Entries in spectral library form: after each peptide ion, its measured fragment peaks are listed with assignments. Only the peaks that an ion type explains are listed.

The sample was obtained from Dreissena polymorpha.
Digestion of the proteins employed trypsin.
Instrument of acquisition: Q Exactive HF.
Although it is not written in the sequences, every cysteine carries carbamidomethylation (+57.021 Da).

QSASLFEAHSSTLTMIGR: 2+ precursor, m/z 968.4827
158.092 / 28 y1-NH3+ | 175.119 / 163 y1+ | 198.087 / 90 b2-H2O+ | 209.104 / 30 AH internal | 215.114 / 24 y2-NH3+ | 216.097 / 133 b2+ | 232.141 / 225 y2+ | 233.165 / 28 LF-CO internal
261.158 / 29 LF internal | 269.123 / 96 b3-H2O+ | 277.118 / 71 FE internal | 287.134 / 91 b3+ | 338.145 / 91 EAH internal | 345.225 / 135 y3+ | 348.153 / 25 FEA internal | 356.154 / 147 b4-H2O+
357.139 / 227 b4-NH3+ | 359.192 / 27 SASL internal | 374.167 / 115 b4+ | 469.238 / 100 b5-H2O+ | 470.225 / 166 b5-NH3+ | 476.262 / 72 y4+ | 542.783 / 22 y10-H2O++ | 551.786 / 119 y10++
577.309 / 161 y5+ | 587.299 / 25 y11++ | 616.314 / 31 b6-H2O+ | 617.297 / 139 b6-NH3+ | 690.394 / 97 y6+ | 716.853 / 21 y13-NH3++ | 725.363 / 109 y13++ | 745.351 / 118 b7-H2O+
746.344 / 75 b7-NH3+ | 781.899 / 32 y14++ | 791.448 / 126 y7+ | 816.390 / 89 b8-H2O+ | 825.414 / 96 y15++ | 860.939 / 78 y16++ | 878.472 / 384 y8+ | 895.443 / 22 y17-H2O++
943.459 / 24 a9+ | 947.495 / 63 y9-H2O+ | 953.450 / 23 b9-H2O+ | 954.430 / 80 b9-NH3+ | 959.476 / 345 parent-H2O++ | 959.972 / 644 parent-NH3++ | 965.507 / 917 y9+ | 971.471 / 23 b9+
1041.461 / 22 b10-NH3+ | 1084.543 / 69 y10-H2O+ | 1102.561 / 1000 y10+ | 1155.592 / 37 y11-H2O+ | 1173.601 / 814 y11+ | 1284.634 / 75 y12-H2O+ | 1302.641 / 647 y12+ | 1342.640 / 25 b13-NH3+
1431.704 / 63 y13-H2O+ | 1449.711 / 688 y13+ | 1562.811 / 116 y14+ | 1649.819 / 136 y15+ | 1720.871 / 62 y16+
Match confidence: firm

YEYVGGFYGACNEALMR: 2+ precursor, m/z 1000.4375
175.119 / 142 y1+ | 193.098 / 13 YG-CO internal | 214.118 / 16 VGG internal | 221.092 / 33 YG internal | 235.144 / 199 YV-CO internal | 262.118 / 56 GGF internal | 263.139 / 54 YV internal | 265.118 / 354 a2+
289.133 / 11 y2-NH3+ | 293.113 / 955 b2+ | 306.159 / 77 y2+ | 320.159 / 30 YVG internal | 361.187 / 15 VGGF internal | 419.242 / 42 y3+ | 425.181 / 29 GGFY internal | 456.176 / 303 b3+
490.280 / 145 y4+ | 592.765 / 12 y10++ | 619.325 / 48 y5+ | 716.333 / 14 y6-NH3+ | 733.369 / 78 y6+ | 893.394 / 169 y7+ | 964.433 / 124 y8+ | 1004.419 / 26 y9-NH3+
1021.455 / 622 y9+ | 1167.493 / 28 y10-NH3+ | 1184.517 / 537 y10+ | 1331.583 / 169 y11+ | 1388.607 / 272 y12+ | 1427.623 / 10 y13-H2O+ | 1445.628 / 1000 y13+ | 1527.663 / 12 y14-NH3+
1544.697 / 210 y14+ | 1707.771 / 85 y15+
Match confidence: firm